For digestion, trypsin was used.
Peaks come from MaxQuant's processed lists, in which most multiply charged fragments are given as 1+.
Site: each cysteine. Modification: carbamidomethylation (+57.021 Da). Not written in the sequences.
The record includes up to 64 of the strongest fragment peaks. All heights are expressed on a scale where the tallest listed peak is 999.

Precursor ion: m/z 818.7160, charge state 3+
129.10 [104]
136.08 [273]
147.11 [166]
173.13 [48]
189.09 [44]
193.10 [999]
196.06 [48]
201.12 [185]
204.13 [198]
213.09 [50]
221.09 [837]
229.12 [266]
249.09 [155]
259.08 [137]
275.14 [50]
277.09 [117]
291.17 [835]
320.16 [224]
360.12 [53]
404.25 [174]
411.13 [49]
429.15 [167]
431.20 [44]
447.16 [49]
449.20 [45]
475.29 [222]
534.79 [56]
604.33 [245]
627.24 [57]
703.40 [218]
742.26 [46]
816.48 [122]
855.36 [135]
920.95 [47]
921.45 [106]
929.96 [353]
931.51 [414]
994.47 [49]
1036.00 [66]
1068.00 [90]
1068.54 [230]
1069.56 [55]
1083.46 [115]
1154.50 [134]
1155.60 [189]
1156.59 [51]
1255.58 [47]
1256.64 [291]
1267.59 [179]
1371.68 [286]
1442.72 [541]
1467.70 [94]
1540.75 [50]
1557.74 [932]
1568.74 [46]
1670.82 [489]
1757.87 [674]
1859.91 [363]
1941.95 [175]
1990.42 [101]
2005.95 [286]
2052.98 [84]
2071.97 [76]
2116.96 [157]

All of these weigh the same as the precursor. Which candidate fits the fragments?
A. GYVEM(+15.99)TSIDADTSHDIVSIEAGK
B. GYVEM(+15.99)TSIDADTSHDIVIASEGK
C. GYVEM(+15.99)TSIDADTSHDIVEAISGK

C fits best.

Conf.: firm
Peak assignments:
147.11,y1
204.13,y2
291.17,y3
404.25,y4
475.29,y5
604.33,y6
703.40,y7
816.48,y8
931.51,y9
534.79,y10²⁺
1155.60,y11
1256.64,y12
1371.68,y13
1442.72,y14
1557.74,y15
1670.82,y16
1757.87,y17
929.96,y18²⁺
2005.95,y19
1068.00,y20²⁺
221.09,b2
320.16,b3
449.20,b4
1083.46,b10
1154.50,b22²⁺
129.10,y1-H2O
920.95,y18-H2O²⁺
921.45,y18-NH3²⁺
1941.95,y19-CH4SO
994.47,y19-H2O²⁺
2116.96,y20-H2O
1036.00,y20-CH4SO²⁺
431.20,b4-H2O
193.10,a2
173.13,int(SI-CO)
189.09,int(TS)
201.12,int(SI)
229.12,int(VE)
249.09,int(M(+15.99)T)
259.08,int(EM(+15.99)-H2O)
277.09,int(EM(+15.99))
136.08,Y immonium